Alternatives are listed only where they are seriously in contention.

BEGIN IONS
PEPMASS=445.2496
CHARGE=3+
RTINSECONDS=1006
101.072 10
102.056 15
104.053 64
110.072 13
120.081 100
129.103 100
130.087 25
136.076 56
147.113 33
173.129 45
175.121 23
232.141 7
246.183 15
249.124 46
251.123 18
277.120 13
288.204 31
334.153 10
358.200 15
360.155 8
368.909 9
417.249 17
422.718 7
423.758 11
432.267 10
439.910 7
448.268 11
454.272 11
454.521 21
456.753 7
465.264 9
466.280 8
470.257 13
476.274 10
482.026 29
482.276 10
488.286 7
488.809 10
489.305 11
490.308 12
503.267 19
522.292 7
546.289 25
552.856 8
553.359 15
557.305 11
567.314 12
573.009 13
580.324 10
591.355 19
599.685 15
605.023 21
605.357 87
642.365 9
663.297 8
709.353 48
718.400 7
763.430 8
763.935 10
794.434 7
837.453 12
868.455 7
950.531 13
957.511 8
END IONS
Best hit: SLKHNYTLMVK
Estimated probability: 0.99
PTMs: none | Calculated monoisotopic mass: 1332.7224 Da | Mass error: +3.4 ppm | Matched intensity: 37% | Bond coverage: 9 of 10 | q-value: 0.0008 | Source protein: NADH-quinone oxidoreductase subunit C (SAMN02745219_02981, A0A1M6KVJ9) | Position in protein: 74-84 | Observed mass: 1332.727 Da | Order not shown by the fragments: S1-L2
Identified fragments: {"104.05": "imm(M)", "110.07": "imm(H)", "129.10": "y1-H2O+", "130.09": "y1-NH3+", "136.08": "imm(Y)", "147.11": "y1+", "173.13": "a2+", "246.18": "y2+", "422.72": "b7++", "448.27": "b4-H2O+", "466.28": "b4+", "470.26": "b8-H2O++", "490.31": "y4+", "503.27": "y8++", "567.31": "y9++", "580.32": "b5+", "591.36": "y5+", "868.46": "y7+", "957.51": "b8+"}

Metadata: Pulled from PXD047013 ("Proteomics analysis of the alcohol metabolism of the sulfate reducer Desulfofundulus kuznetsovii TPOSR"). Sample species: Desulfofundulus sp. TPOSR. The sample: strain: TPOSR (DSM 110707); genome: GCF_011393055.1; material: cells; treatment: lactate (20 mM) as electron donor; time: mid-exponential phase. The peptides come from proteins digested with trypsin. Fragmentation by HCD; spectra measured on Orbitrap Exploris 480.